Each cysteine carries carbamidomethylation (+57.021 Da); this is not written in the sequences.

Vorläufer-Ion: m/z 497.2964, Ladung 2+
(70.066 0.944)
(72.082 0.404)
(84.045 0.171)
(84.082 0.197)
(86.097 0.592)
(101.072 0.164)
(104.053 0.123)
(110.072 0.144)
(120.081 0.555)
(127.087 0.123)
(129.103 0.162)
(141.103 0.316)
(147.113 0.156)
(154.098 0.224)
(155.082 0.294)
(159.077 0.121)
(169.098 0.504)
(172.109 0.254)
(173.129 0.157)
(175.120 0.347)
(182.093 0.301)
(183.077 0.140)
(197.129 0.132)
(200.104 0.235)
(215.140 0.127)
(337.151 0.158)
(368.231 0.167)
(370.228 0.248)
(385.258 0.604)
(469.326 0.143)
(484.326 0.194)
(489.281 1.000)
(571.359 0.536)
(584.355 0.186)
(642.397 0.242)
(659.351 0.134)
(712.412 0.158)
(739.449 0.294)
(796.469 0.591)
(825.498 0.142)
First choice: PALQAQPLR [high]
PTMs: none | Chemical formula: C44H76N14O12 | Mass error: +1.5 ppm | Intensity explained: 37% | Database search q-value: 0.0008 | Protein: Histone-lysine N-methyltransferase EHMT1 (EHMT1, Q9H9B1) | Precursor neutral mass: 992.578 Da | Residues the ladder does not order: P1-A2, A5-Q6, P7-L8
Labelled peaks: 175.12 -> y1 | 385.26 -> y3 | 584.36 -> y5 | 712.41 -> y6 | 825.50 -> y7 | 169.10 -> b2 | 368.23 -> y3-NH3 | 141.10 -> a2 | 70.07 -> imm(P) | 84.05 -> imm(Q-NH3) | 86.10 -> imm(L/I) | 101.07 -> imm(Q)

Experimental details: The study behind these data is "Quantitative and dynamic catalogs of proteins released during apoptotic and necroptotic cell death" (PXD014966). The sample under study is from Homo sapiens. Experimental condition: time: 3 h; method: label-free. Digestion was done with trypsin. For these spectra the fragmentation method was HCD.